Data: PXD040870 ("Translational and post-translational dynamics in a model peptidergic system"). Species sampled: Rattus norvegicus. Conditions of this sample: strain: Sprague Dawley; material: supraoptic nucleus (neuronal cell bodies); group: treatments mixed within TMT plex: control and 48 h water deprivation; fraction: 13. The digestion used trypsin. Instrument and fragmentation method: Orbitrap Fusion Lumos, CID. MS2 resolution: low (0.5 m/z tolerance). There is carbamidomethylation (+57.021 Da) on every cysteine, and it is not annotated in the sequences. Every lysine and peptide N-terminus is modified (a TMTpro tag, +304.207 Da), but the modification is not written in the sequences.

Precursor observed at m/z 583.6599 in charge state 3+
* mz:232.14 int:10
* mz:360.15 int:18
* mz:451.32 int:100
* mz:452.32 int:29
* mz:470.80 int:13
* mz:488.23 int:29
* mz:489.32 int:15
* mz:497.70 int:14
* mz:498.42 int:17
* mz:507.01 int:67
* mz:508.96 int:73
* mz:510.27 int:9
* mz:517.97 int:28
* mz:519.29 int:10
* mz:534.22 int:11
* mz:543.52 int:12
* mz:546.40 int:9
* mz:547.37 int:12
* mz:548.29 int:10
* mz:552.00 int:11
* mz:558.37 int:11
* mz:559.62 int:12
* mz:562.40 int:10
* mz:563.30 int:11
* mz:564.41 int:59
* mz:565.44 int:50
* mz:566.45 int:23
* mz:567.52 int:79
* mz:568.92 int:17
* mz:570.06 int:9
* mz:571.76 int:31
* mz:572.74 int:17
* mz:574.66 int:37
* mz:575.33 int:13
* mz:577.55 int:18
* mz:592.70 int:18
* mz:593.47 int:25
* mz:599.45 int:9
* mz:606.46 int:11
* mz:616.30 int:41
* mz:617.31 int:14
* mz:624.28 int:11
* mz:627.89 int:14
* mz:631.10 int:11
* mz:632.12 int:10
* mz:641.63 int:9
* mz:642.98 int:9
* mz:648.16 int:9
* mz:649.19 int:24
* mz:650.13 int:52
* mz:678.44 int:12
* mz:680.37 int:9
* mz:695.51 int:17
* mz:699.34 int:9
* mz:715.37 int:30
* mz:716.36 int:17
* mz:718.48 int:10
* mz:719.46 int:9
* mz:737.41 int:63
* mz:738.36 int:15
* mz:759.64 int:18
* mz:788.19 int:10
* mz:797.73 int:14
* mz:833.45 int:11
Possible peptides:
- MTSLPSLVQQQGR	99%
Protein match: Neurochondrin (Ncdn, O35095)
Observed mass: 1747.958 Da
Assignments: y2 at 232.14, y3 at 360.15, y4 at 488.23, y9++ at 507.01, b7-H2O++ at 508.96, b7++ at 517.97, b2-H2O at 519.29, y10++ at 563.30, b8++ at 567.52, y5 at 616.30, y5 M+1 at 617.31, b3 at 624.28, b10++ at 695.51, y6 at 715.37, y6 M+1 at 716.36, b4 at 737.41, b4 M+1 at 738.36, b11++ at 759.64, b12++ at 788.19